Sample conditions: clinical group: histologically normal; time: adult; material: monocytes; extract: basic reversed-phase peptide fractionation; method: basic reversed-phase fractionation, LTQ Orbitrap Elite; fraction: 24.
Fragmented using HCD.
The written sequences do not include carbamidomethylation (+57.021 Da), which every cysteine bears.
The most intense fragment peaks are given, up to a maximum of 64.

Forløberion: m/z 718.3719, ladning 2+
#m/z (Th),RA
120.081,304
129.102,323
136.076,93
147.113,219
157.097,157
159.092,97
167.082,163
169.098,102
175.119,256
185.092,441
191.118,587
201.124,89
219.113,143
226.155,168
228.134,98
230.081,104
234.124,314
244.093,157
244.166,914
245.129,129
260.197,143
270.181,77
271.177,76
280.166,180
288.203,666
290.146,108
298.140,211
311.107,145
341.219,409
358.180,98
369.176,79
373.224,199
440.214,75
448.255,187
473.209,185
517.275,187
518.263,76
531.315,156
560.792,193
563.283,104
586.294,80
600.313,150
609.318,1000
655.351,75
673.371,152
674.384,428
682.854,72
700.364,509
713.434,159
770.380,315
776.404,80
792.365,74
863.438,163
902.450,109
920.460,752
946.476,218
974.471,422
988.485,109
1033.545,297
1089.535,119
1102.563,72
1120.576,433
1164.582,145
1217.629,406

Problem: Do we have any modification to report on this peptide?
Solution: Yes. What should be reported: deamidation on N10.

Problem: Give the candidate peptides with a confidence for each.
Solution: AFPSIGSGRN(deam)GFPK - 0.99

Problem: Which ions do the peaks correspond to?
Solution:
ion	m/z
F immonium	120.081
y1-H2O	129.102
y1	147.113
int(PS-CO)	157.097
int(PS-H2O)	167.082
int(PS)	185.092
a2	191.118
int(SI)	201.124
b2	219.113
y2-H2O	226.155
y2	244.166
int(FP)	245.129
y3-H2O	373.224
y4	448.255
y10++	517.275
y11++	560.792
y5	563.283
y12-H2O++	600.313
y12++	609.318
y13++	682.854
y7	776.404
y8	863.438
y9-H2O	902.450
y9	920.460
b10	988.485
y10	1033.545
y11-H2O	1102.563
y11	1120.576
y12	1217.629

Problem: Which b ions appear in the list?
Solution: b2 and b10.

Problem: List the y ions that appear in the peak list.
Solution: y1, y2, y4, y5, y7, y8, y9, y10, y11, y12 and y13.

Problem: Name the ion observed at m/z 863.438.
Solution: What appears at m/z 863.438 is y8, namely the last 8 residues (SGRNGFPK), charge 1+.

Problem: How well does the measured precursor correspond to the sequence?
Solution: theoretical_mz=718.3701; error=+2.6 ppm.